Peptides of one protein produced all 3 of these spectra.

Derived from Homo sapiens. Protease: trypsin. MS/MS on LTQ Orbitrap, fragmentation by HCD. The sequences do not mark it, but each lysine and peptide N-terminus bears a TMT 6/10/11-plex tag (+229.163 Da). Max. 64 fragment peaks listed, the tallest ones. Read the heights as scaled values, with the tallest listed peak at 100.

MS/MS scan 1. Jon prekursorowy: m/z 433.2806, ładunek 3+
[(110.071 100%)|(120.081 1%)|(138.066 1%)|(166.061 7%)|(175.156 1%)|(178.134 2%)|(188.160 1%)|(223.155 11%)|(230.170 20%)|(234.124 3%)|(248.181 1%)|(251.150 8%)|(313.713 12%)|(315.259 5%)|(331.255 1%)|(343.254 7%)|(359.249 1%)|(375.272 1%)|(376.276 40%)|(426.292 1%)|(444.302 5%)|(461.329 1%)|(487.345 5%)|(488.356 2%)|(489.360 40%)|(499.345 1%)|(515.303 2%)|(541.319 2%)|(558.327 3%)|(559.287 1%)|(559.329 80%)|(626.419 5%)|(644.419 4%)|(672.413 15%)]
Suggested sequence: ITDIHIK - firm
Fragment ions: immonium H at 110.071, internal-IH-28 at 223.155, cleaved tag at 230.170, internal-IH at 251.150, y3(2+) at 313.713, a1 at 315.259, b1 at 343.254, y1-17 at 359.249, y1 at 376.276, b2-18 at 426.292, b2 at 444.302, y2 at 489.360, b3-18 at 541.319, b3 at 559.329, y3 at 626.419, a4 at 644.419, b4 at 672.413

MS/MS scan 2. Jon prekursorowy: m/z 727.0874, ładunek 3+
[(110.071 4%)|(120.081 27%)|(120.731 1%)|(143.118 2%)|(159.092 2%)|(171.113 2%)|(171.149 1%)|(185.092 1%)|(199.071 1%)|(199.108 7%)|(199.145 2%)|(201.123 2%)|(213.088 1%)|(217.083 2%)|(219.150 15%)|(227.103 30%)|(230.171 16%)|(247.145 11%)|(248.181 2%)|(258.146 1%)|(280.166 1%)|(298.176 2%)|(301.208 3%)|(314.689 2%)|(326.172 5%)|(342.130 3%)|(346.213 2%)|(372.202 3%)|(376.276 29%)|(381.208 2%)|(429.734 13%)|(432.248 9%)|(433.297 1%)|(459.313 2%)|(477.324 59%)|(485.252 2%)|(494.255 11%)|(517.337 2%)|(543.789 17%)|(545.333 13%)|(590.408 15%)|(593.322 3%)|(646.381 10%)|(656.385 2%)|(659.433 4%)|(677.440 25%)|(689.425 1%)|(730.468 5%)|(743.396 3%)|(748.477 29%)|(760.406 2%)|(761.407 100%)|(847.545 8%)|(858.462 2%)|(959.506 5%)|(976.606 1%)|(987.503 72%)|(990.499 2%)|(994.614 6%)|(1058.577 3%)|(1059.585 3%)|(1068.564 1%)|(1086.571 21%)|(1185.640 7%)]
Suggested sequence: AMITDPEVVFVASLTK - firm
Fragment ions: immonium F at 120.081, internal-VA-28 at 143.118, internal-VA at 171.113, internal-VV-28 at 171.149, internal-DP-28 at 185.092, internal-TD-18 at 199.071, internal-PE-28 at 199.108, internal-VV at 199.145, internal-SL at 201.123, internal-DP at 213.088, internal-TD at 217.083, internal-VF-28 at 219.150, internal-PE at 227.103, cleaved tag at 230.171, internal-VF at 247.145, internal-VAS at 258.146, b1 at 301.208, internal-PEV at 326.172, internal-DPE at 342.130, internal-VVF at 346.213, y1 at 376.276, b2 at 432.248, y2-18 at 459.313, y2 at 477.324, a3 at 517.337, b3 at 545.333, y3 at 590.408, b4 at 646.381, y4-18 at 659.433, y4 at 677.440, y5-18 at 730.468, b5-18 at 743.396, y5 at 748.477, b5 at 761.407, y6 at 847.545, b6 at 858.462, a7 at 959.506, y7-18 at 976.606, b7 at 987.503, y7 at 994.614, a8 at 1058.577, a8 M+1 at 1059.585, b8-18 at 1068.564, b8 at 1086.571, b9 at 1185.640

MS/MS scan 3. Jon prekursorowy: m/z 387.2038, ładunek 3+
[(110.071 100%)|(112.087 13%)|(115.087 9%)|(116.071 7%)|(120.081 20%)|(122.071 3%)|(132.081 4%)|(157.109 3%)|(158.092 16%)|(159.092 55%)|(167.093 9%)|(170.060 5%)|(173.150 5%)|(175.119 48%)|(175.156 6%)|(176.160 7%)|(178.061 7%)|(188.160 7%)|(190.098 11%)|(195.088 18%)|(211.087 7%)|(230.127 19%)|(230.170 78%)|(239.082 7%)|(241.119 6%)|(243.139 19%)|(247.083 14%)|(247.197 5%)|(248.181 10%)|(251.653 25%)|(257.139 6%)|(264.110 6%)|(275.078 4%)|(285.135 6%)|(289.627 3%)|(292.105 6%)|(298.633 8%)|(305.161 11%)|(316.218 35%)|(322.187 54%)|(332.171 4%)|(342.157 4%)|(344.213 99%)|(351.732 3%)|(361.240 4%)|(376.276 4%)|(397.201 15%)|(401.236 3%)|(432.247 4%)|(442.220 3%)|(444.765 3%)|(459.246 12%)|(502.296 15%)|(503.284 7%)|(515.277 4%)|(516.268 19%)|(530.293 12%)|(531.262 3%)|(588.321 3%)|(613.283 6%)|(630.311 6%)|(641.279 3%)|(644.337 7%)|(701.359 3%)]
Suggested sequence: NWNGHFR - firm
Fragment ions: immonium H at 110.071, immonium R-17 at 112.087, immonium F at 120.081, y1-18 at 157.109, y1-17 at 158.092, immonium W at 159.092, internal-GH-28 at 167.093, y1 at 175.119, internal-GH at 195.088, y3(2+) at 230.127, cleaved tag at 230.170, internal-HF-28 at 257.139, internal-HF at 285.135, y2-17 at 305.161, a1 at 316.218, y2 at 322.187, internal-GHF at 342.157, b1 at 344.213, y3-17 at 442.220, y3 at 459.246, a2 at 502.296, y4 at 516.268, b2 at 530.293, y5-17 at 613.283, y5 at 630.311, b3 at 644.337, b4 at 701.359

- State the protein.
  Intermembrane lipid transfer protein VPS13C (VPS13C, Q709C8).